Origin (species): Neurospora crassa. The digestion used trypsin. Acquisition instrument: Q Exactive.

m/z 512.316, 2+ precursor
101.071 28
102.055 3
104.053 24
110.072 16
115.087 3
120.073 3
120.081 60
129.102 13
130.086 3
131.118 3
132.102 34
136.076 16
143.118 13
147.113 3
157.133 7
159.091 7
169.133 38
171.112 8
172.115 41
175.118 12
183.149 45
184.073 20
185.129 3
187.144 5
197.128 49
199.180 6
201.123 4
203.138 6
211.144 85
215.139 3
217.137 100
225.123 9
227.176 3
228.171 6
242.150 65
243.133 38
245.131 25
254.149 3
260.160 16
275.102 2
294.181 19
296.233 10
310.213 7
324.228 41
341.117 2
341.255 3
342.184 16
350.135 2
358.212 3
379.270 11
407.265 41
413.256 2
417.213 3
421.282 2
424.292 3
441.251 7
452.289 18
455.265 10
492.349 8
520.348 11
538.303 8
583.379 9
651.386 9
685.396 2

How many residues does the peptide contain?
Residue count: 9.

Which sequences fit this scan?
MLPVPLIQL 0.99

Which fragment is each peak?
y1 at 132.10; y2 at 260.16; y5 at 583.38; b2 at 245.13; b3 at 342.18; b4 at 441.25; b5 at 538.30; b6 at 651.39; y2-H2O at 242.15; y2-NH3 at 243.13; a2 at 217.14; a4 at 413.26; internal-PVP at 294.18; internal-LPV at 310.21; internal-PLI at 324.23; internal-LPVP at 407.27; internal-PVPLI at 520.35; immonium Q at 101.07; immonium M at 104.05

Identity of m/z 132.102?
m/z 132.102 is identified as y1, representing the last residue (L), charge 1+.